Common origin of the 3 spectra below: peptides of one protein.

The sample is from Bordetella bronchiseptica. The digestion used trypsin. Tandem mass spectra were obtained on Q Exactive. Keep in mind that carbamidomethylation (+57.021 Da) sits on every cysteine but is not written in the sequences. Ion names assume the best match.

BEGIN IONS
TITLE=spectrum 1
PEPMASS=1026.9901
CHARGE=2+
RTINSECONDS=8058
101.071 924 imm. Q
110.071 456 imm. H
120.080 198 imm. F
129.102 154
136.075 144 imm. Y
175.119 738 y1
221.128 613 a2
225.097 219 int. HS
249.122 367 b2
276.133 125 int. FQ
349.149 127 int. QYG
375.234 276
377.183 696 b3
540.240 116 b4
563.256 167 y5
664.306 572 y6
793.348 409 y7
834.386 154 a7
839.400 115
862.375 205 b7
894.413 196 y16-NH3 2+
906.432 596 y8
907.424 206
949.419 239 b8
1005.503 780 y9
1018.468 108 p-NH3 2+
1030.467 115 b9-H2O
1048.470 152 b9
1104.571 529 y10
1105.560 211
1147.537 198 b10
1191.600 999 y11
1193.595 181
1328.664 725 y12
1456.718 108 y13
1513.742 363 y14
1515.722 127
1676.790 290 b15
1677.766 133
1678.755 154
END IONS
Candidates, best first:
- TFQYGQHSVVLETGEMAR	99%

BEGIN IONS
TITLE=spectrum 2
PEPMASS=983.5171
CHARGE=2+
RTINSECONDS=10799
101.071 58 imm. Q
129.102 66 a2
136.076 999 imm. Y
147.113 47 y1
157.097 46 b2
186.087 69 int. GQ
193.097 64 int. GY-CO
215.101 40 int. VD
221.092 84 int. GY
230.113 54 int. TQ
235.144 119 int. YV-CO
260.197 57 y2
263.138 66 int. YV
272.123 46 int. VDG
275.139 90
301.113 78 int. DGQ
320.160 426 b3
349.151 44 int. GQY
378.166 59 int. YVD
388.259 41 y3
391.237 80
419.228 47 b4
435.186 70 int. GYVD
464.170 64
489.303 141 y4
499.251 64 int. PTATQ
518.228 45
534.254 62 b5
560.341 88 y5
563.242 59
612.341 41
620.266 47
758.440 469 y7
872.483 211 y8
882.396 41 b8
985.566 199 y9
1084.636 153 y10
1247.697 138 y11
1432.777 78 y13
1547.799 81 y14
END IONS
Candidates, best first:
- VGYVDGQYVLNPTATQLK	99%

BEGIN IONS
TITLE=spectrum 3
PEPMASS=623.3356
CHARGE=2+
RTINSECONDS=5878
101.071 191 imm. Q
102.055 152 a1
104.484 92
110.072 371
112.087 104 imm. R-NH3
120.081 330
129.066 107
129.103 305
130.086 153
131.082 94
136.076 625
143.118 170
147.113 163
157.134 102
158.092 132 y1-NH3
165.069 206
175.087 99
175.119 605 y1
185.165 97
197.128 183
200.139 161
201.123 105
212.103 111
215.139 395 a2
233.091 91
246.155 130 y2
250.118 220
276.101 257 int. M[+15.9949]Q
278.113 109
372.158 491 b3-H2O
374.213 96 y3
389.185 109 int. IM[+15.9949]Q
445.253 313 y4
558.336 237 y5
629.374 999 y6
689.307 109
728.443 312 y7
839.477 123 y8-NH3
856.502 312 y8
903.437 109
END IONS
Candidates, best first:
- EIM[+15.9949]QVALAQAR	99%

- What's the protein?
  Polyribonucleotide nucleotidyltransferase (pnp, Q7WCQ0).

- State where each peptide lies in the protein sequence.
  TFQYGQHSVVLETGEMAR (8-25), VGYVDGQYVLNPTATQLK (154-171), EIMQVALAQAR (522-532).

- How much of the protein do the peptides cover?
  Coverage: 47 of 719 residues, 7%.